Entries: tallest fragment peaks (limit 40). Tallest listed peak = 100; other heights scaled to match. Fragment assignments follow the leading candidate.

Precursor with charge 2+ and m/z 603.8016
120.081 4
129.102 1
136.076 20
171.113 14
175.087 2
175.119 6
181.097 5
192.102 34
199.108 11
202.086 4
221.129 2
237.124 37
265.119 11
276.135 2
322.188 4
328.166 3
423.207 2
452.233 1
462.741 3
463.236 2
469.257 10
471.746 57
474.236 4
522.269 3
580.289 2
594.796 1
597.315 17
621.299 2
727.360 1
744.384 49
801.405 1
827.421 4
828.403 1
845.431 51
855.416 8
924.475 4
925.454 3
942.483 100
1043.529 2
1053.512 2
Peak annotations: 175.119 -> y1 +R, 322.188 -> y2 +F, 469.257 -> y3 +F, 597.315 -> y4 +Q, 744.384 -> y5 +F, 845.431 -> y6 +T, 942.483 -> y7 +P, 471.746 -> y7^2, 1043.529 -> y8 +T, 522.269 -> y8^2, 265.119 -> b2 +YT, 452.233 -> y3-NH3, 580.289 -> y4-NH3, 727.360 -> y5-NH3, 827.421 -> y6-H2O, 828.403 -> y6-NH3, 924.475 -> y7-H2O, 925.454 -> y7-NH3, 462.741 -> y7-H2O^2, 463.236 -> y7-NH3^2, 237.124 -> a2, 594.796 -> prec-H2O^2, 171.113 -> int TP-CO, 181.097 -> int TP-H2O, 199.108 -> int TP, 276.135 -> int FQ, 423.207 -> int FQF, 474.236 -> int PTFQ, 621.299 -> int PTFQF, 120.081 -> imm. F, 136.076 -> imm. Y
Hits:
#1 YTPTFQFFR [99%]
Chemical formula: C60H79N13O14 | Calculated monoisotopic mass: 1205.5869 Da | Explained intensity: 88% | Cleavages seen: 8 of 8 | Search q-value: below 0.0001 | Neutral mass: 1205.589 Da | Residues the ladder does not order: none

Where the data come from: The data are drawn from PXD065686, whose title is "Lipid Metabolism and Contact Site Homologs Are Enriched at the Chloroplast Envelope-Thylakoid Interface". The origin of the sample is Lathyrus oleraceus. The study asks how lipids move from the chloroplast envelope to the thylakoid membrane, testing for direct membrane contacts. Pea chloroplast membranes were split into inner envelope and thylakoid fractions and then separated on continuous sucrose gradients. Serial gradient fractions were profiled by proteomics to find proteins enriched in an intermediate-density membrane population. The proteins were cleaved with trypsin. Run on Orbitrap Eclipse.